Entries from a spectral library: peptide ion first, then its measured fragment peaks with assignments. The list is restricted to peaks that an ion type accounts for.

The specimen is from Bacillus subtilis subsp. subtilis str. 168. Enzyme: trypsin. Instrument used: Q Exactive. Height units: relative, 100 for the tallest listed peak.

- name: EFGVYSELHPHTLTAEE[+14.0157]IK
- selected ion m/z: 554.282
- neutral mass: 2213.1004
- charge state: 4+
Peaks
102.056; 6 = a1
110.072; 18 = H immonium
120.081; 50 = F immonium
129.102; 64 = y1-H2O
130.086; 9 = y1-NH3
136.076; 100 = Y immonium
147.113; 15 = y1
157.098; 6 = int. GV
187.144; 5 = int. TL-CO
189.088; 3 = int. SE-CO
215.140; 3 = int. TL
217.082; 2 = int. SE
223.155; 2 = int. LH-CO
235.120; 13 = int. HP
249.124; 19 = a2
251.152; 5 = int. LH
259.109; 18 = b2-H2O
260.198; 5 = y2
380.192; 4 = int. ELH
385.245; 2 = y3-H2O
403.258; 2 = y3
445.192; 2 = int. TAEE[+14.0157]
467.225; 7 = int. FGVY
532.295; 3 = y4
576.817; 4 = y10++
603.329; 5 = y5
701.879; 2 = y12++
704.385; 12 = y6
766.401; 2 = y13++
817.455; 4 = y7
891.454; 5 = y15++
918.501; 6 = y8
1055.581; 3 = y9
1152.628; 22 = y10
1271.671; 4 = y11-H2O
1618.849; 18 = y14
Match confidence: good

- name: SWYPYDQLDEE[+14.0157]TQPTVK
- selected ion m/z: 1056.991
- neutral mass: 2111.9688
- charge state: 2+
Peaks
129.103; 8 = y1-H2O
136.076; 36 = Y immonium
147.113; 12 = y1
233.129; 29 = int. YP-CO
244.092; 3 = int. DQ
246.124; 41 = a2
246.182; 7 = y2
261.125; 15 = int. YP
274.119; 100 = b2
347.229; 2 = y3
376.151; 30 = int. PYD
426.274; 6 = y4-H2O
437.186; 2 = b3
444.283; 61 = y4
504.211; 13 = int. PYDQ
539.214; 5 = int. YPYD
554.328; 2 = y5-H2O
555.317; 5 = y5-NH3
572.346; 4 = y5
617.294; 6 = int. PYDQL
673.386; 4 = y6
732.320; 8 = int. PYDQLD
816.443; 6 = y7
945.494; 11 = y8
1060.518; 27 = y9
1173.592; 16 = y10
1284.629; 5 = y11-NH3
1301.654; 9 = y11
1416.685; 16 = y12
1579.736; 3 = y13
1676.802; 73 = y14
1839.845; 11 = y15
Match confidence: good